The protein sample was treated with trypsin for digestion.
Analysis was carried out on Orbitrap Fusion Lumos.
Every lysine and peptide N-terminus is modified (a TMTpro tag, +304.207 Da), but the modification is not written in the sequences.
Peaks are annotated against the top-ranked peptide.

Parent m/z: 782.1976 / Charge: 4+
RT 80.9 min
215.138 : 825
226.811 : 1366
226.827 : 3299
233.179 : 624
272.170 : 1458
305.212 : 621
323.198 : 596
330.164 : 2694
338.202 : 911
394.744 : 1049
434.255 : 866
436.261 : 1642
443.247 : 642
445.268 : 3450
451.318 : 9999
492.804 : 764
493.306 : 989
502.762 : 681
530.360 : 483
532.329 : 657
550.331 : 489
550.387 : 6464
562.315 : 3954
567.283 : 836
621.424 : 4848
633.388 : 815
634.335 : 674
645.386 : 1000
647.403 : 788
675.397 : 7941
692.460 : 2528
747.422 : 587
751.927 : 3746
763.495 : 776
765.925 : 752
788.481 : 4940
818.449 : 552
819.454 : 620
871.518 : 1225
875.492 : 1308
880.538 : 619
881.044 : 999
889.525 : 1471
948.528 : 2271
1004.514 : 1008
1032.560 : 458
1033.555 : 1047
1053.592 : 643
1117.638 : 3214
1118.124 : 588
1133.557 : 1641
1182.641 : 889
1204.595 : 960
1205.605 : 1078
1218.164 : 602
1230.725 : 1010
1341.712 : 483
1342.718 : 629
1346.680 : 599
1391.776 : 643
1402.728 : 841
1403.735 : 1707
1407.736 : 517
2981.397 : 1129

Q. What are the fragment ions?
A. 451.318: y1 | 550.387: y2 | 621.424: y3 | 692.460: y4 | 763.495: y5 | 948.528: y12^2+ | 434.255: b1 | 562.315: b2 | 675.397: b3 | 788.481: b4 | 889.525: b5 | 1117.638: b7 | 1230.725: b8 | 880.538: b10^2+ | 871.518: b5-H2O | 647.403: a3 | 215.138: IT internal | 330.164: TLD internal | 443.247: ITLD internal | 530.360: PK internal | 645.386: PKD internal | 1004.514: PKDTEE internal | 305.212: whole tag | 881.044: b10^2+ iso1

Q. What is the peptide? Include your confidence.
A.
1. EQIITLDLPKDTEEEAAAVK | firm

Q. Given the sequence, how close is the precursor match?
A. Using the theoretical m/z of 782.1995, one obtains an error of -2.4 ppm.